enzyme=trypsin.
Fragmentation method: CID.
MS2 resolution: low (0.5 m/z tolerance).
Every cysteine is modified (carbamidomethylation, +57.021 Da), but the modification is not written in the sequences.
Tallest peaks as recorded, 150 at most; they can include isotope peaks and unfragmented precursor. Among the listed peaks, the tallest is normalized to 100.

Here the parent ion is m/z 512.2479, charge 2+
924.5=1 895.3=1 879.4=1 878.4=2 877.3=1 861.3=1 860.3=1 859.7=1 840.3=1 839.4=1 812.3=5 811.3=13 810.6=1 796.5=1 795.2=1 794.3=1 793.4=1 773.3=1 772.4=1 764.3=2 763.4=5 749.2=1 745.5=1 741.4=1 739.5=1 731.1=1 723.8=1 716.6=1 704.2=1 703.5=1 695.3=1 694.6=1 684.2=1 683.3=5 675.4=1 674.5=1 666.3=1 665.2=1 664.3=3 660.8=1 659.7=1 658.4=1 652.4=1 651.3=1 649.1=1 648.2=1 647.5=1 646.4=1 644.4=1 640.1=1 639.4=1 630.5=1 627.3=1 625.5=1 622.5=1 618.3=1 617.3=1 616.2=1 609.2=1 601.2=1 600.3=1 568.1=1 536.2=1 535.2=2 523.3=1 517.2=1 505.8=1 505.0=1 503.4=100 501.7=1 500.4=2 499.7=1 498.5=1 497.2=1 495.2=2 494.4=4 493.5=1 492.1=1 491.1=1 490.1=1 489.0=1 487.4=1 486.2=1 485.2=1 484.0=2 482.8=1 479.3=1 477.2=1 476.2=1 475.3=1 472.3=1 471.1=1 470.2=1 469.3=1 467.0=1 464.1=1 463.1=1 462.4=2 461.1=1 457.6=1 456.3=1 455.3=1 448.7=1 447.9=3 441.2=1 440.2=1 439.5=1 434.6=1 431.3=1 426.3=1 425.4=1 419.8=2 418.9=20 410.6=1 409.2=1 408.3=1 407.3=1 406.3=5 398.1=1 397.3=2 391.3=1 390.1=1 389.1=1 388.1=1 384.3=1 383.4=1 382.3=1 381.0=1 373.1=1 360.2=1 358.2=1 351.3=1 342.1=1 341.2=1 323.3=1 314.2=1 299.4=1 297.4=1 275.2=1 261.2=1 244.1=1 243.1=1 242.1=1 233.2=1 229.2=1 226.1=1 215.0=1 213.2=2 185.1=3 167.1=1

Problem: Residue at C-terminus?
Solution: The residue is lysine (K).

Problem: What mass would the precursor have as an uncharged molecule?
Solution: 1022.481 Da = 2 × (m/z − 1.00728).

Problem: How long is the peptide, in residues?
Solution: It contains 8 residues.

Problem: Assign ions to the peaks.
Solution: y5 at 683.3, y6 +Q at 811.3, y6^2 at 406.3, b6 at 763.4, a2 at 185.1, precursor-18^2 at 503.4, y5 M+1 at 684.2, b6 M+1 at 764.3, y6 M+1 at 812.3

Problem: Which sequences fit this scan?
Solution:
- VLQDCFNK (confidence 95%)

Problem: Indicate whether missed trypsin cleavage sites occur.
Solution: No missed sites.

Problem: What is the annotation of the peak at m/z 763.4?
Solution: The peak at m/z 763.4 is the ion b6, which here means the first 6 residues (VLQDCF), charge 1+.